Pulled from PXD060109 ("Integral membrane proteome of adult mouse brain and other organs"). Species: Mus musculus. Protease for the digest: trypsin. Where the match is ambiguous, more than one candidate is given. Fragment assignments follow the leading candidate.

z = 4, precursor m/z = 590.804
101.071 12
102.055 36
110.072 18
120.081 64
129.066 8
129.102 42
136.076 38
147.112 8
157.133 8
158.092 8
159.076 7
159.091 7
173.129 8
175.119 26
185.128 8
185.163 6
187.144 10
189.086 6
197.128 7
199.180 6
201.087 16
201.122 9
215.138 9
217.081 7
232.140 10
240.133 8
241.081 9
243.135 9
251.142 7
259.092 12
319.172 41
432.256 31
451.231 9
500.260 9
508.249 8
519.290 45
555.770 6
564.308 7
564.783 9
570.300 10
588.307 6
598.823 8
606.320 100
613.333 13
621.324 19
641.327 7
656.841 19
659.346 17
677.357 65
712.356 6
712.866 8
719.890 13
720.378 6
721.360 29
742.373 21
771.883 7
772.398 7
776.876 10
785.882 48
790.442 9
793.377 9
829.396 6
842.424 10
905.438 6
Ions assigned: y1 175.12 | y2 232.14 | y3 319.17 | y4 432.26 | y5 519.29 | y6 606.32 | y7 677.36 | y8 790.44 | b5 613.33 | b6 742.37 | b8++ 500.26 | b9++ 564.78 | b10++ 621.32 | b11++ 656.84 | b12++ 721.36 | b13++ 785.88 | b14++ 842.42 | y1-NH3 158.09 | y5-H2O++ 251.14 | y6-H2O 588.31 | y7-H2O 659.35 | b2-NH3 240.13 | b2-H2O++ 120.08 | b9-H2O++ 555.77 | b12-H2O++ 712.36 | b13-H2O++ 776.88 | LA-CO internal 157.13 | AS internal 159.08 | SL-CO internal 173.13 | LA internal 185.13 | AE internal 201.09 | SL internal 201.12 | LE-CO internal 215.14 | EE-H2O internal 241.08 | LE internal 243.14 | EE internal 259.09 | immonium Q 101.07 | immonium E 102.06
Likeliest peptide: KQAD(cam)LEKEELAEELASSLSGR
ID confidence: medium
Competing matches: n/a
Measured neutral mass: 2359.187 Da